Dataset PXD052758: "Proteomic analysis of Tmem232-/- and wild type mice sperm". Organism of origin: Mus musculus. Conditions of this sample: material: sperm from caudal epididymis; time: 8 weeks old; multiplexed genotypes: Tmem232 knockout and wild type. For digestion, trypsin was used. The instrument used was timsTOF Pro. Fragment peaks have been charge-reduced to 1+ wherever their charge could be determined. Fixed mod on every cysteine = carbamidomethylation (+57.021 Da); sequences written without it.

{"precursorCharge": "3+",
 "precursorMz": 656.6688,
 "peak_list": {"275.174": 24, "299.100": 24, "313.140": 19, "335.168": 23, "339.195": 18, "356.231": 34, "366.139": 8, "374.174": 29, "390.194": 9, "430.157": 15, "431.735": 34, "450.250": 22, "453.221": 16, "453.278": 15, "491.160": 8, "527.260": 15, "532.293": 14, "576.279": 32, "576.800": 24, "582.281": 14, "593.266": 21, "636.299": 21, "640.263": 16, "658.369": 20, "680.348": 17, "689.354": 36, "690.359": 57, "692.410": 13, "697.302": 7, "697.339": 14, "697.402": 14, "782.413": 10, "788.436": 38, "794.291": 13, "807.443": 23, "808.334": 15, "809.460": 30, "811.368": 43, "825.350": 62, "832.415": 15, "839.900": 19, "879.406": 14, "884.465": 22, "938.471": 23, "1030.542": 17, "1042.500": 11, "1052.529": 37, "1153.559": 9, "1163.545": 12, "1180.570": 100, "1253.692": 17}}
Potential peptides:
* KVQPPAADMNQVIWDQK (0.99)
Modified residues: none
Chemical formula: C87H138N24O26S
Monoisotopic mass: 1966.9935 Da
Precursor mass error: -4.5 ppm
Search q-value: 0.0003
Protein: GLI pathogenesis-related 1 like 3 (Glipr1l3, A0A1W2P7V2)
Location: 55-71
Taxon: Mus musculus
Ions assigned: {"y2": 275.174, "y3": 390.194, "y4": 576.279, "y5": 689.354, "y6": 788.436, "y8": 1030.542, "b3": 356.231, "b4": 453.278, "b7": 692.410, "b8": 807.443, "b9": 938.471, "b10": 1052.529, "b11": 1180.570, "b11-17": 1163.545, "b11-17(2+)": 582.281}